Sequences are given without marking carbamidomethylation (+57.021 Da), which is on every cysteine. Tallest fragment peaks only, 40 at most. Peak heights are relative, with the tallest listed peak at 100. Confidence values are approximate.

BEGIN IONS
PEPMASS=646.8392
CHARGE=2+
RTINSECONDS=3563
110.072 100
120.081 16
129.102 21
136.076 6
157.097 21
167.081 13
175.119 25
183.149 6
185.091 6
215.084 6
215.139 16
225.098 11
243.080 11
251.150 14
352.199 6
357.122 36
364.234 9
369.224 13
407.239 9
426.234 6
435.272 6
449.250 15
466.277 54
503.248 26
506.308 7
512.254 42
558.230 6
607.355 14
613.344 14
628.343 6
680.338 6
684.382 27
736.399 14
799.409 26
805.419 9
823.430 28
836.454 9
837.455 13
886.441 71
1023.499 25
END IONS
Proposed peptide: [Carbamyl]-LLHSDAFPPPR
Conf.: high, 99%
Close rivals: none
Calculated mass: 1291.6673 Da | Error: -2.7 ppm | Intensity explained: 70% | Bond coverage: 9 of 10 | Stretches of unproven order: none
Fragment matches: 110.072 immonium H, 120.081 immonium F, 129.102 a1, 157.097 b1, 175.119 y1, 225.098 HS internal, 251.150 LH internal, 352.199 y3-NH3, 369.224 y3, 407.239 b3, 449.250 y4-NH3, 466.277 y4, 503.248 y9-H2O++, 512.254 y9++, 613.344 y5, 680.338 b6, 684.382 y6, 799.409 y7, 886.441 y8, 1023.499 y9

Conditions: Species sampled: Homo sapiens. Sample details: material: liver tissue; method: LC-MS/MS, Q Exactive HF. Peptides were generated by digestion with trypsin. Frag. method: HCD.